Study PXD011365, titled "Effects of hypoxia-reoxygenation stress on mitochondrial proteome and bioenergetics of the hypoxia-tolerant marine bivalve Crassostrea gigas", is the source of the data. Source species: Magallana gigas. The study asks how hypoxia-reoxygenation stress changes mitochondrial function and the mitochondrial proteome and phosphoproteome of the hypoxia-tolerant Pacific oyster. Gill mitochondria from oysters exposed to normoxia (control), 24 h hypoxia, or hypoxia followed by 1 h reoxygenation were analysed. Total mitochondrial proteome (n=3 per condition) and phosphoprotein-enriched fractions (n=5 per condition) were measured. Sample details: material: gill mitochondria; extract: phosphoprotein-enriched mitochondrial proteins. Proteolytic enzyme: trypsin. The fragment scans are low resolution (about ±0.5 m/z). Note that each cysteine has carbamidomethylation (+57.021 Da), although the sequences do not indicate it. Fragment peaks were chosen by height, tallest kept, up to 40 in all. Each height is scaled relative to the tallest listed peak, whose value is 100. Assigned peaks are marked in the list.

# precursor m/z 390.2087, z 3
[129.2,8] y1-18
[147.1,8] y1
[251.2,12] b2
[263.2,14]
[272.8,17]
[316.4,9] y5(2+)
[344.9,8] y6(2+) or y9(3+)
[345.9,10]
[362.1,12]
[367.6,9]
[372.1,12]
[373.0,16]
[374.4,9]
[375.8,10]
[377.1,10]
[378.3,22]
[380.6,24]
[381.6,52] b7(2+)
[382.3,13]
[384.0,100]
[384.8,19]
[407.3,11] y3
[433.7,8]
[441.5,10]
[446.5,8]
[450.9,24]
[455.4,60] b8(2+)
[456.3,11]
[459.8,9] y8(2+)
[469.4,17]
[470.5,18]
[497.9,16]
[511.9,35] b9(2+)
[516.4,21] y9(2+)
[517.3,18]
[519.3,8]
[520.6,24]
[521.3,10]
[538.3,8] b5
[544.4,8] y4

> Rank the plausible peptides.
- HIETGSHFIK (very high)

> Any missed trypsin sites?
Missed cleavages: none.